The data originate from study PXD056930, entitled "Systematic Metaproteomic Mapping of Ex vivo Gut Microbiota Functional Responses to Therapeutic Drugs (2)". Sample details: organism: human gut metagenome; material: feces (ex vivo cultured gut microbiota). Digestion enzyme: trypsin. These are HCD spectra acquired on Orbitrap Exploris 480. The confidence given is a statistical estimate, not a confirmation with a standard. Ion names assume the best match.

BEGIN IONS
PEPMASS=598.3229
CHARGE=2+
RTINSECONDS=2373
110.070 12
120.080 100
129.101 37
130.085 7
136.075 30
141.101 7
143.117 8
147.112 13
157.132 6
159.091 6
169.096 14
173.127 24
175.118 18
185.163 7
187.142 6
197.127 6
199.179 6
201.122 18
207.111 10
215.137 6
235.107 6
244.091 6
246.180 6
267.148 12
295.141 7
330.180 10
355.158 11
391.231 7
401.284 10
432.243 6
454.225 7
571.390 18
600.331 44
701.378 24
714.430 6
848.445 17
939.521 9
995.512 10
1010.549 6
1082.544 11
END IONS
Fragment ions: 147.112: y1 +K, 246.180: y2 +V, 432.243: y4 +GE, 600.331: y6 +PA, 701.378: y7 +T, 848.445: y8 +F, 995.512: y9 +F, 1082.544: y10 +S, 201.122: b2 +LS, 129.101: y1-H2O, 130.085: y1-NH3, 330.180: b3-H2O, 173.127: a2, 141.101: internal PA-CO, 169.096: internal PA, 207.111: internal SF-CO, 235.107: internal SF, 267.148: internal FF-CO, 295.141: internal FF, 355.158: internal PAGE, 454.225: internal PAGEV, 120.080: immonium F
First choice: LSFFTPAGEVK, probability 99%
Modifications: none
Formula: C57H86N12O16
Error: +2.3 ppm
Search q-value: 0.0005
Measured neutral mass: 1194.631 Da
Order not fixed by the main ion series: P6-A7, G8-E9